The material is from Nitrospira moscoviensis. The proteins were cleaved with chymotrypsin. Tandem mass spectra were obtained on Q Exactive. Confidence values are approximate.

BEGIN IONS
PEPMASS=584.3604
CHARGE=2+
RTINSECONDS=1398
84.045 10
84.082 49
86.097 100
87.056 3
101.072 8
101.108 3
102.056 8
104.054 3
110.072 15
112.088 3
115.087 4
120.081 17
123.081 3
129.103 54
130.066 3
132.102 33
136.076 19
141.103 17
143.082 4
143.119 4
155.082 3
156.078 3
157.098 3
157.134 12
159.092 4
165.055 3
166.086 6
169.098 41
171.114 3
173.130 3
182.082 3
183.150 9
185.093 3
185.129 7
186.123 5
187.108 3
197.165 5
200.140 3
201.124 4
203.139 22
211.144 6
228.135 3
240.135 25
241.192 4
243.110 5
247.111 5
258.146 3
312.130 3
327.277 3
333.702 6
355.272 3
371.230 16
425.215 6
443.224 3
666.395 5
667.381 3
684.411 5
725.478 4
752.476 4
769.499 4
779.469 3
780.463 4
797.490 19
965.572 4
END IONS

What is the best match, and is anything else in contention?
- KIINQSLPAAL (prob. 99%)

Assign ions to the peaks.
132.102 -> y1 | 203.139 -> y2 | 371.230 -> y4 | 355.272 -> b3 | 684.411 -> b6 | 797.490 -> b7 | 965.572 -> b9 | 185.129 -> y2-18 | 666.395 -> b6-18 | 667.381 -> b6-17 | 333.702 -> b6-18^2 | 780.463 -> b7-17 | 101.108 -> a1 | 327.277 -> a3 | 769.499 -> a7 | 240.135 -> PAA internal | 443.224 -> INQS internal | 84.045 -> Q-17 immonium | 84.082 -> K-17 immonium | 86.097 -> L/I immonium | 87.056 -> N immonium | 101.072 -> Q immonium

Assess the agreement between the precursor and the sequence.
Referenced to the computed m/z of 584.3584, the error is +3.4 ppm.